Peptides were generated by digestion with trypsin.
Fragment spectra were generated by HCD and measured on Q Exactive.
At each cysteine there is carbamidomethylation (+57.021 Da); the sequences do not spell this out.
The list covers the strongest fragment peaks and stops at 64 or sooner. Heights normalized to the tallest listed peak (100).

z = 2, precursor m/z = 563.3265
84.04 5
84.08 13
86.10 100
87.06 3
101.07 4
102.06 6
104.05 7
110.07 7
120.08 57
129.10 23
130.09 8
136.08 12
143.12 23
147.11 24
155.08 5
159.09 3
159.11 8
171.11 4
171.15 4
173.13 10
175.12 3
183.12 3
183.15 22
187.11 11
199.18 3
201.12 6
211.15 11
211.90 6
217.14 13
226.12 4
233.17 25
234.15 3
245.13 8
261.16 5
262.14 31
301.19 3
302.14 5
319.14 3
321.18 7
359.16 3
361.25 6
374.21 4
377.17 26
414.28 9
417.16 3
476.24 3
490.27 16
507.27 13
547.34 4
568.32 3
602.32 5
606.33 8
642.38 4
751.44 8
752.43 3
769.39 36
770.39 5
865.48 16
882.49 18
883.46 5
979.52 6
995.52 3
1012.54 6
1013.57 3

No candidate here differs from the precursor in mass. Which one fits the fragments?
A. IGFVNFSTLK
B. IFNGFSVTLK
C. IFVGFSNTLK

Best fit: B
Per candidate, the matched b and y ions number 5 for A, 8 for B and 6 for C.

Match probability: 99%
Ion assignments:
147.11 y1
361.25 y3
547.34 y5
751.44 y7
865.48 y8
1012.54 y9
261.16 b2
979.52 b9
129.10 y1-18
130.09 y1-17
995.52 y9-17
233.17 a2
319.14 int FNG
84.08 Imm-K-17
86.10 Imm-L/I
87.06 Imm-N
120.08 Imm-F